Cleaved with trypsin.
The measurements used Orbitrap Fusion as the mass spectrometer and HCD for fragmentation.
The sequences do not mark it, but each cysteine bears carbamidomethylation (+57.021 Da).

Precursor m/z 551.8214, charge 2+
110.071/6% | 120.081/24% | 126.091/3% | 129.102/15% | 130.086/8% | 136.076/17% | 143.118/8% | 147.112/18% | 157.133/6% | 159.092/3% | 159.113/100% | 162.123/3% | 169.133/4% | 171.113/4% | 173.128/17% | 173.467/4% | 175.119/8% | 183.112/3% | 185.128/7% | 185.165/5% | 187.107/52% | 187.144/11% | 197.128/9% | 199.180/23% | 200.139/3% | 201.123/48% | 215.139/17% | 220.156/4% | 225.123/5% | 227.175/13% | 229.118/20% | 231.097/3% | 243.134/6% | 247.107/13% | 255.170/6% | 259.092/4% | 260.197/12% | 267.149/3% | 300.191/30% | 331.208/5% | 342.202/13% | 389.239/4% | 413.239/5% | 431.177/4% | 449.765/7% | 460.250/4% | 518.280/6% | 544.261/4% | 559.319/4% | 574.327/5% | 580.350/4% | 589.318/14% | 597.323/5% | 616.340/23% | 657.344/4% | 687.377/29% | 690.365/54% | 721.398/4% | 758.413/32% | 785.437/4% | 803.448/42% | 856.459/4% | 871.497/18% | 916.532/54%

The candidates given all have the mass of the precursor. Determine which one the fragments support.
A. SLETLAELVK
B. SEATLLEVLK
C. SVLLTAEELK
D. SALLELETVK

C, namely SVLLTAEELK.

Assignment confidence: high
Peak annotations:
129.102	y(1)-H2O
130.086	y(1)-NH3
147.112	y(1)
159.113	a(2)
187.107	b(2)
187.144	internal-LT-CO
197.128	internal-LT-H2O
199.180	internal-LL-CO
215.139	internal-LT
225.123	internal-EL-H2O
227.175	internal-LL
231.097	internal-EE-CO
243.134	internal-EL
259.092	internal-EE
260.197	y(2)
300.191	b(3)
389.239	y(3)
431.177	internal-TAEE
449.765	y(8)-H2O(2+)
518.280	y(4)
589.318	y(5)
690.365	y(6)
785.437	y(7)-H2O
803.448	y(7)
916.532	y(8)